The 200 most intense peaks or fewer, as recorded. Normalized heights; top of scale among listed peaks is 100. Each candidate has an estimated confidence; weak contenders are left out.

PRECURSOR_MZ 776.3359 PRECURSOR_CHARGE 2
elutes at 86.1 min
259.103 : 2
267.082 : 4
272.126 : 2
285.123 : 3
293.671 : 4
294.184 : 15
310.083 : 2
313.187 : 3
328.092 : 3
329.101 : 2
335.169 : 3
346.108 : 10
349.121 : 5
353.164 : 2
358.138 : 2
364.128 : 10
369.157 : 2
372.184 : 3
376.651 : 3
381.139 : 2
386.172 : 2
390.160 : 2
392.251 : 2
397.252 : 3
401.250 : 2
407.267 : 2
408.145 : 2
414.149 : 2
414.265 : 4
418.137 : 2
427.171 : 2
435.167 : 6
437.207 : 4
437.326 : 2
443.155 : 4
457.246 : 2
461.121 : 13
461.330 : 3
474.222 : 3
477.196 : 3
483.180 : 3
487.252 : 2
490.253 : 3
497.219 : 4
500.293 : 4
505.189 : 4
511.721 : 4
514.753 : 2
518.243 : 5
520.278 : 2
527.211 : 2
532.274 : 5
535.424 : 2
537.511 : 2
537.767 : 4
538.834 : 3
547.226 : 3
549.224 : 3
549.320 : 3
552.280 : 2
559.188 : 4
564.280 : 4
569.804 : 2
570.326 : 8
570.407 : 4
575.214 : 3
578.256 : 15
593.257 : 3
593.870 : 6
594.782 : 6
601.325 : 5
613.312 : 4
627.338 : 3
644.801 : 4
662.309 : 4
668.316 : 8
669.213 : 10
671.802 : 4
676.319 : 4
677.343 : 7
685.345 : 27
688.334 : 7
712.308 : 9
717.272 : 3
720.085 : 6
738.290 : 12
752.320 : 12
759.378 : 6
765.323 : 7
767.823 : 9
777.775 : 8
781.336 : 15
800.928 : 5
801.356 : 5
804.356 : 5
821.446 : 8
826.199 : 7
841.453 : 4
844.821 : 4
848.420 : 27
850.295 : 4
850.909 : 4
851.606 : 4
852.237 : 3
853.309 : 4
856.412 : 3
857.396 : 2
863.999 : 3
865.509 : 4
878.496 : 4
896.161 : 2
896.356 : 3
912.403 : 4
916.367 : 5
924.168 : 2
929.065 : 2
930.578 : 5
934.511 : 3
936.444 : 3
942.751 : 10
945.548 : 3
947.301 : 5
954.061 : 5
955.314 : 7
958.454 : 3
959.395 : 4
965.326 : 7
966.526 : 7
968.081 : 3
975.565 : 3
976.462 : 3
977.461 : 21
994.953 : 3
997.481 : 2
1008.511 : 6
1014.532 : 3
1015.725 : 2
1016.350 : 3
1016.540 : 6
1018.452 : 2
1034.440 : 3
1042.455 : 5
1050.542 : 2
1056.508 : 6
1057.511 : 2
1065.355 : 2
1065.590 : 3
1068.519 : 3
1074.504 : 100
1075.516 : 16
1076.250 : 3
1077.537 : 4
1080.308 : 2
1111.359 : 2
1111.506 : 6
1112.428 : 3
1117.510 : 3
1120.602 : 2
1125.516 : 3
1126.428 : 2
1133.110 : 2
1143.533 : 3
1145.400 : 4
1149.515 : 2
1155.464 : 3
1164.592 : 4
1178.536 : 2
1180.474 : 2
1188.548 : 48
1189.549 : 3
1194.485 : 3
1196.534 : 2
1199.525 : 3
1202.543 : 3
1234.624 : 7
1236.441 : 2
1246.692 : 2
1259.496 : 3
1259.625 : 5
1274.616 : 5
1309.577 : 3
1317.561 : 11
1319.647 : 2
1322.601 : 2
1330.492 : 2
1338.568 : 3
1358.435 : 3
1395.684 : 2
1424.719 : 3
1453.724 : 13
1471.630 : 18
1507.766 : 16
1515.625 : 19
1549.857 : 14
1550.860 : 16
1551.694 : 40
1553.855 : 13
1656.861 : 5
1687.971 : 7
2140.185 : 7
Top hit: [Acetyl]-SSM[Oxidation]NPEYDYLFK (high)
Modified residues: acetylation on the N-terminus and oxidation on M3
Chemical formula: C70H98N14O24S
Theoretical neutral mass: 1550.6599 Da
Precursor mass error: -1.7 ppm
Explained intensity: 31%
Bonds covered: 8 of 11
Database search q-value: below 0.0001
Order not fixed by the main ion series: S1-M3, F11-K12
Peak annotations: y8 (1074.504), y9 (1188.548), y6 (848.420), y5 (685.345), y7 (977.461), y8 iso1 (1075.516), y2 (294.184), internal PEYDYL (781.336), y10-H2O (1317.561), b3-H2O (346.108), p-NH3²⁺ (767.823), y4 (570.326), y5-NH3 (668.316), b8-NH3 (965.326), y9²⁺ (594.782), y8-H2O (1056.508), internal PEYD (505.189), b9 (1145.400), b7-NH3 (850.295), y8²⁺ (537.767), b5 (575.214), y9 iso1 (1189.549), b10-CH4SO (1194.485), y3 (407.267), y8-H2O iso1 (1057.511)

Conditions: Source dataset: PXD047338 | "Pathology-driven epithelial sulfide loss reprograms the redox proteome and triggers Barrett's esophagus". Species sampled: Homo sapiens. Sample conditions: material: esophageal biopsy. The protease used was trypsin. The peptides were measured on timsTOF Pro 2.